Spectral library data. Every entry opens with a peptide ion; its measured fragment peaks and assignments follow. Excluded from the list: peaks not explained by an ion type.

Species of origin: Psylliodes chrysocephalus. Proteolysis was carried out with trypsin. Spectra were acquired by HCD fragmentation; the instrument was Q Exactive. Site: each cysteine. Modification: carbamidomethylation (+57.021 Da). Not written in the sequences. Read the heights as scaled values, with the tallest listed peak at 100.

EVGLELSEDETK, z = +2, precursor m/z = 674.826
102.055, 12 [a1]; 129.102, 22 [y1-H2O]; 130.086, 6 [y1-NH3]; 143.118, 26 [internal-GL-CO]; 147.113, 17 [y1]; 171.112, 17 [internal-GL];
201.123, 100 [a2]; 211.108, 29 [b2-H2O]; 215.139, 8 [internal-LE-CO]; 229.118, 26 [b2]; 243.133, 10 [internal-LE]; 248.161, 16 [y2];
268.130, 11 [b3-H2O]; 286.139, 28 [b3]; 300.155, 20 [internal-GLE]; 359.192, 6 [y3-H2O]; 377.202, 8 [y3]; 381.213, 23 [b4-H2O];
399.222, 5 [b4]; 492.232, 15 [y4]; 500.273, 3 [a5]; 510.254, 21 [b5-H2O]; 528.263, 5 [b5]; 621.269, 11 [y5];
708.303, 58 [y6]; 803.383, 3 [y7-H2O]; 821.388, 61 [y7]; 932.420, 18 [y8-H2O]; 950.432, 65 [y8]; 1063.522, 12 [y9];
1102.533, 6 [y10-H2O]; 1120.536, 57 [y10]
Conf.: very high

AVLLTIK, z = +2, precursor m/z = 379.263
72.081, 32 [V immonium]; 84.081, 3 [K-NH3 immonium]; 86.097, 24 [L/I immonium]; 129.102, 5 [y1-H2O]; 130.086, 4 [y1-NH3]; 143.118, 100 [a2];
147.113, 12 [y1]; 171.113, 34 [b2]; 185.165, 4 [internal-VL-CO]; 187.144, 3 [internal-LT-CO]; 197.128, 2 [internal-LT-H2O]; 199.180, 6 [internal-LL-CO];
213.160, 1 [internal-VL]; 215.139, 3 [internal-LT]; 227.175, 5 [internal-LL]; 242.186, 1 [y2-H2O]; 260.197, 10 [y2]; 284.197, 3 [b3];
294.211, 2 [y5++]; 310.212, 7 [internal-LLT-H2O]; 328.223, 8 [internal-LLT]; 361.244, 14 [y3]; 456.315, 2 [y4-H2O]; 474.329, 12 [y4];
569.399, 2 [y5-H2O]; 587.412, 30 [y5]; 686.480, 1 [y6]
Conf.: very high

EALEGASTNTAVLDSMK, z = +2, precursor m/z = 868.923
147.113, 12 [y1]; 173.092, 19 [a2]; 183.076, 19 [b2-H2O]; 201.087, 89 [b2]; 258.108, 9 [internal-EGA]; 278.152, 7 [y2];
296.160, 37 [b3-H2O]; 300.155, 26 [internal-LEG]; 314.171, 35 [b3]; 365.186, 23 [y3]; 371.193, 9 [internal-ALEG]; 415.217, 7 [a4];
425.203, 13 [b4-H2O]; 443.215, 12 [b4]; 480.212, 33 [y4]; 482.224, 19 [b5-H2O]; 593.296, 46 [y5]; 692.360, 24 [y6];
763.403, 23 [y7]; 864.451, 20 [y8]; 978.495, 34 [y9]; 1079.542, 38 [y10]; 1149.540, 7 [y11-NH3]; 1166.571, 89 [y11];
1237.611, 24 [y12]; 1276.619, 11 [y13-H2O]; 1277.603, 8 [y13-NH3]; 1294.630, 100 [y13]; 1405.668, 10 [y14-H2O]; 1423.673, 40 [y14]
Conf.: very high

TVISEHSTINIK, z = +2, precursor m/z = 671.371
102.055, 1 [E immonium]; 110.072, 6 [H immonium]; 129.102, 16 [y1-H2O]; 130.086, 13 [y1-NH3]; 147.113, 26 [y1]; 173.128, 100 [a2];
183.113, 3 [b2-H2O]; 200.139, 3 [internal-IN-CO]; 201.123, 88 [b2]; 228.134, 3 [internal-IN]; 260.196, 12 [y2]; 314.207, 10 [b3];
354.142, 3 [internal-SEH]; 357.210, 3 [y3-NH3]; 374.240, 12 [y3]; 383.228, 4 [b4-H2O]; 397.727, 2 [y7-H2O++]; 401.240, 4 [b4];
406.734, 11 [y7++]; 416.215, 3 [internal-STIN]; 439.231, 3 [internal-HSTI]; 462.253, 4 [y8-H2O++]; 467.226, 3 [internal-ISEH]; 471.254, 4 [y8++];
487.321, 5 [y4]; 505.765, 5 [y9-H2O++]; 512.276, 3 [b5-H2O]; 514.772, 27 [y9++]; 541.779, 2 [b10++]; 562.309, 8 [y10-H2O++];
571.314, 71 [y10++]; 588.372, 9 [y5]; 620.850, 8 [y11++]; 639.342, 4 [a6]; 662.370, 9 [precursor-H2O++]; 667.346, 6 [b6];
675.404, 21 [y6]; 754.374, 4 [b7]; 812.462, 26 [y7]; 837.411, 4 [b8-H2O]; 855.426, 4 [b8]; 941.502, 10 [y8];
950.496, 4 [b9-H2O]; 1010.533, 3 [y9-H2O]; 1011.512, 3 [y9-NH3]; 1028.537, 41 [y9]; 1082.547, 16 [b10]; 1123.606, 3 [y10-H2O];
1124.593, 1 [y10-NH3]; 1141.621, 29 [y10]; 1195.642, 6 [b11]
Conf.: very high